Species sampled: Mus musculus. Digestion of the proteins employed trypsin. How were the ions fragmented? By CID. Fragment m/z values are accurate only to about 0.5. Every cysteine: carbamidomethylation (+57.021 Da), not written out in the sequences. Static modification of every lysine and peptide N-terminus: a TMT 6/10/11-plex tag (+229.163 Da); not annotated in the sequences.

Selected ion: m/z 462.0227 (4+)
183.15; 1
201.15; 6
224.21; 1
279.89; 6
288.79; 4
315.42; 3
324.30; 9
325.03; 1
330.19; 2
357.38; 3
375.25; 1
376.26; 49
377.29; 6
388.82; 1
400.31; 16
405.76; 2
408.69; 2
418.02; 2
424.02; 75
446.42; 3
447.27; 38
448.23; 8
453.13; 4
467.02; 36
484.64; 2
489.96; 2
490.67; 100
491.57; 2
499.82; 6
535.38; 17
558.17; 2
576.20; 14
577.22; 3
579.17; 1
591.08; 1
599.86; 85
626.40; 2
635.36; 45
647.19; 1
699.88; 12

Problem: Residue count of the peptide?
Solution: The peptide is 12 residues long.

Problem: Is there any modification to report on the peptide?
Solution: No modification to report.

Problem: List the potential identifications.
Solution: KGDAPAAEAEAK
Estimated confidence: secure, 99%
Other contenders: nothing close

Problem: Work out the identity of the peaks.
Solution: 376.26 = y1 | 447.27 = y2 | 576.20 = y3 | 288.79 = y3^2+ | 324.30 = y4^2+ | 424.02 = y6^2+ | 535.38 = b7^2+ | 599.86 = b8^2+ | 635.36 = b9^2+ | 699.88 = b10^2+ | 377.29 = y1 isotope | 448.23 = y2 isotope | 577.22 = y3 isotope

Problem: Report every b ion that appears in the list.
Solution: b7, b8, b9 and b10.

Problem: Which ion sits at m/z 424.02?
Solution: It is y6^2+ at m/z 424.02: the last 6 residues (AEAEAK), charge 2+.

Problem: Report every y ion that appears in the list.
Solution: y1, y2, y3, y4 and y6.

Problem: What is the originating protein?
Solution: Neuromodulin (Gap43, P06837), residues 56 to 67.